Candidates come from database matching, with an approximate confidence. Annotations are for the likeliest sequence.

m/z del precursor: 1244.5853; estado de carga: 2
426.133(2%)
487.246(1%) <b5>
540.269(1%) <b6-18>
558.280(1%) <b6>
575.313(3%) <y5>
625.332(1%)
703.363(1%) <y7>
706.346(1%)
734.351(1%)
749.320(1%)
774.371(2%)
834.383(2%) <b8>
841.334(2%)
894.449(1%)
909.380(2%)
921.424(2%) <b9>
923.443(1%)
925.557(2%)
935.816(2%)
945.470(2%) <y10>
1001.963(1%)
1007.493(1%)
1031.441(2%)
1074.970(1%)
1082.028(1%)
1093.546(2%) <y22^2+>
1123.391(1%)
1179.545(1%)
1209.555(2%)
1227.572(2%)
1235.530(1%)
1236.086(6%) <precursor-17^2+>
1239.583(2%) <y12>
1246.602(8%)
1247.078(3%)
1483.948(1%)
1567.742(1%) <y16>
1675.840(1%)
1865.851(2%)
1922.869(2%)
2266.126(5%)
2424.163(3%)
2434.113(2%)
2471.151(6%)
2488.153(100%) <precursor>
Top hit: SSQALAFESSAGIFM(ox)GNAGATGLER 90%
Elemental formula: C105H166N30O38S; Error: -5.6 ppm; Matched intensity: 66%; Backbone bonds with an ion: 9 of 24; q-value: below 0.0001; Species: Homo sapiens; Measured neutral mass: 2487.156 Da

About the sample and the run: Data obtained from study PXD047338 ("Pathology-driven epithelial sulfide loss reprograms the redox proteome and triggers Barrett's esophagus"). Organism of origin: Homo sapiens. Digestion: trypsin. Note that the instrument was timsTOF Pro 2.